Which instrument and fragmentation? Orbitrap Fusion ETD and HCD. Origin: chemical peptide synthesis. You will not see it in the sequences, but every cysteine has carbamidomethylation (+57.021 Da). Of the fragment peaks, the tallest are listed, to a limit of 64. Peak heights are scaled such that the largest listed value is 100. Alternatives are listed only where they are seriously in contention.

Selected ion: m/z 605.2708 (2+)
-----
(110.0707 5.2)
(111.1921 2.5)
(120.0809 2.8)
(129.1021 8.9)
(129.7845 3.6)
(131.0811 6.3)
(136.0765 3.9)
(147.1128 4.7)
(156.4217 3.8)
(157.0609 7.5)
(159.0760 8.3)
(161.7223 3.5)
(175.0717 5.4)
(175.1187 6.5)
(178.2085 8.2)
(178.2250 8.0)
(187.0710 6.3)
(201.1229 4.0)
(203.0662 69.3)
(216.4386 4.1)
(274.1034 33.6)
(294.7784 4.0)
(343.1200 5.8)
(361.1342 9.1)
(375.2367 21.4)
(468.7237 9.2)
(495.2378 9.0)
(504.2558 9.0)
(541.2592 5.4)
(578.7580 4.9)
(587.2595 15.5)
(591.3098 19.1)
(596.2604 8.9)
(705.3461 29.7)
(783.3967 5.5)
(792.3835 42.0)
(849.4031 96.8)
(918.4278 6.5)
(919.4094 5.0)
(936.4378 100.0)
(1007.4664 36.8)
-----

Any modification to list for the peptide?
No modifications to list.

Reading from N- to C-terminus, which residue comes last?
Arginine [R].

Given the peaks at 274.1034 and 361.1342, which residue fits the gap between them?
Delta = 87.0308; match: serine (S) (residue mass 87.0320).

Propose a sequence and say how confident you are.
SDASGSNSESLR (confident, 99%)

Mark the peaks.
y9 = 936.4378 | y8 = 849.4031 | b2 = 203.0662 | y7 = 792.3835 | y10 = 1007.4664 | b3 = 274.1034 | y6 = 705.3461 | y3 = 375.2367 | y5 = 591.3098 | y9^2 = 468.7237 | b4 = 361.1342 | y10-H2O^2 = 495.2378 | prec-H2O^2 = 596.2604 | internal AS = 159.0760 | y1 = 175.1187 | y9-H2O = 918.4278 | internal DA = 187.0710 | internal AS-CO = 131.0811 | b4-H2O = 343.1200 | a2 = 175.0717 | y9-NH3 = 919.4094 | internal SL = 201.1229

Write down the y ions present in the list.
y1, y3, y5, y6, y7, y8, y9 and y10.

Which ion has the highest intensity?
m/z 936.4378 is due to y9, that is, the last 9 residues (SGSNSESLR), charge 1+.

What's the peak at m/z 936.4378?
Ion: y9. m/z: 936.4378. Corresponds to the last 9 residues (SGSNSESLR), charge 1+.